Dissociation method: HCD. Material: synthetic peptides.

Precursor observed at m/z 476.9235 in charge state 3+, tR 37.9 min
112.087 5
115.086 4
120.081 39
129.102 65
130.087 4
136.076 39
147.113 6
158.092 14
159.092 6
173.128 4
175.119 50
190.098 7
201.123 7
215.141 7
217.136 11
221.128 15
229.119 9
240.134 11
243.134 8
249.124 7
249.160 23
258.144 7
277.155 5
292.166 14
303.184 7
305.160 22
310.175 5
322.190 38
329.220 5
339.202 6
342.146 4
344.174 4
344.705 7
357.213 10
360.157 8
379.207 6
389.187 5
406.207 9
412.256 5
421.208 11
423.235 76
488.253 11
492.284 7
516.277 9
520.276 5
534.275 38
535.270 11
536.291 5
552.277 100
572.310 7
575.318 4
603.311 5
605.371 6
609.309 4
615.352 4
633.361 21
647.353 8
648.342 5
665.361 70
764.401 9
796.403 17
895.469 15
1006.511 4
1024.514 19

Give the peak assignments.
mz,ion
175.119,y1 +R
322.190,y2 +F
423.235,y3 +T
552.277,y4 +E
665.361,y5 +L
796.403,y6 +M
895.469,y7 +V
1024.514,y8 +E
277.155,b2 +LY
633.361,b5 +KEV
764.401,b6 +M
158.092,y1-NH3
305.160,y2-NH3
406.207,y3-NH3
647.353,y5-H2O
648.342,y5-NH3
516.277,b4-H2O
615.352,b5-H2O
249.160,a2
201.123,int(EV-CO)
215.141,int(LE-CO)
221.128,int(TF-CO)
229.119,int(EV)
240.134,int(KE-H2O)
243.134,int(LE)
249.124,int(TF)
258.144,int(KE)
292.166,int(YK)
339.202,int(KEV-H2O)
342.146,int(EVM-H2O)
357.213,int(KEV)
360.157,int(EVM)
421.208,int(YKE)
488.253,int(KEVM)
520.276,int(YKEV)
112.087,immonium R-NH3
120.081,immonium F
136.076,immonium Y

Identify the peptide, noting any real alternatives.
LYKEVMLETFR
Probability correct: 99%
Also possible: none

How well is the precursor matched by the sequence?
The computed m/z is 476.9234; the error is therefore +0.3 ppm.